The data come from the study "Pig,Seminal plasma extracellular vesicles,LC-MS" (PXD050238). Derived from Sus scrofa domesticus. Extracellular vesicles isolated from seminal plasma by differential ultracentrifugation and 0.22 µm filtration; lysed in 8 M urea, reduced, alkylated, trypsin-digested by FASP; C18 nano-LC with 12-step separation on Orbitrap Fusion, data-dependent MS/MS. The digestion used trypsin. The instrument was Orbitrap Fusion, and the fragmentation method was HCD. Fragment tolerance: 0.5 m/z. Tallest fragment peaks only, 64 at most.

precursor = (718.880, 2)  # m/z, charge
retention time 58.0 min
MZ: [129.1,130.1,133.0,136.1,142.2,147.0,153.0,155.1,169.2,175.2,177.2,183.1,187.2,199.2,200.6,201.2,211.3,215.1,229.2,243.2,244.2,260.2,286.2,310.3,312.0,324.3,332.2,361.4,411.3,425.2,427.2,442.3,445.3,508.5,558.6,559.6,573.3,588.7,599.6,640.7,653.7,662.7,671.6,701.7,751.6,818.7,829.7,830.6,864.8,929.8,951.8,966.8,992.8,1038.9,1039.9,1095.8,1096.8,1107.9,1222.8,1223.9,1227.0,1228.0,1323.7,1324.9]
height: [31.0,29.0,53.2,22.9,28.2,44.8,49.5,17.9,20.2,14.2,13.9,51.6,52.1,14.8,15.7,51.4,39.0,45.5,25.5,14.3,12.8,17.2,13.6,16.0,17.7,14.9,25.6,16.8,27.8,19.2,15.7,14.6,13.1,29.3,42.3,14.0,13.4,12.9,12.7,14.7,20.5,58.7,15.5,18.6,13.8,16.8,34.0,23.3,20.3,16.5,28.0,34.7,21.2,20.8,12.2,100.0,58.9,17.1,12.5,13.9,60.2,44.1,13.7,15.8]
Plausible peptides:
1. LPMGSSLQDFTIK | high, 99%
Mods: none; Elemental formula: C64H105N15O20S; Explained intensity: 37%; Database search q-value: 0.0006; Precursor neutral mass: 1435.745 Da
Fragment ions: 147.0 [y1], 211.3 [b2], 260.2 [y2], 324.3 [b3-H2O], 361.4 [y3], 508.5 [y4], 573.3 [b6], 662.7 [y12++], 751.6 [y6], 864.8 [y7], 929.8 [b9], 951.8 [y8], 1038.9 [y9], 1039.9 [y9 13C], 1095.8 [y10], 1096.8 [y10 13C], 1227.0 [y11], 1228.0 [y11 13C], 1323.7 [y12]